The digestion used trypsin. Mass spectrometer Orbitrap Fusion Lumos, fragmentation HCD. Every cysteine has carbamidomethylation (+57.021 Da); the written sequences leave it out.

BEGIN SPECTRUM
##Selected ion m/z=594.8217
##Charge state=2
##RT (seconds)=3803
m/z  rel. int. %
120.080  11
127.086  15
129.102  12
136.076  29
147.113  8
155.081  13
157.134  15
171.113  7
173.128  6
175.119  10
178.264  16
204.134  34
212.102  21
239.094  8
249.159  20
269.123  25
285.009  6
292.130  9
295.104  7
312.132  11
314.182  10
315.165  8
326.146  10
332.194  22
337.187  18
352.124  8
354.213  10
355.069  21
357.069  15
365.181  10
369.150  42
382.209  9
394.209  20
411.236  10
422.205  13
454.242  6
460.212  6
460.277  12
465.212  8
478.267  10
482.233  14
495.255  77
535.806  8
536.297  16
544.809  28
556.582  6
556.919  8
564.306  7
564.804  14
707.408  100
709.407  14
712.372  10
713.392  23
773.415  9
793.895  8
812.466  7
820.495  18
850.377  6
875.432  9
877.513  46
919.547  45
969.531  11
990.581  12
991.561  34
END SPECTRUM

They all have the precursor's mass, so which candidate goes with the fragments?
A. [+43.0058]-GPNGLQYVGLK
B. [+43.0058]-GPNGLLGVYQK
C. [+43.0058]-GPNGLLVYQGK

Answer: C
Looking at matched b and y ions, we get 10 for A, 10 for B and 13 for C.

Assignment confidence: high
Fragment annotation: 707.408 y6, 495.255 y4, 877.513 y8, 369.150 b4, 204.134 y2, 991.561 y9, 136.076 imm Y, 544.809 y10^2, 269.123 internal-PNG, 332.194 y3, 212.102 internal-PN, 820.495 y7, 536.297 y10-NH3^2, 482.233 b5, 129.102 y1-H2O, 312.132 b3, 314.182 y3-H2O, 354.213 y6^2, 292.130 internal-YQ, 382.209 internal-PNGL, 352.124 b4-NH3, 147.113 y1, 315.165 y3-NH3, 465.212 b5-NH3, 171.113 internal-GL, 295.104 b3-NH3, 454.242 a5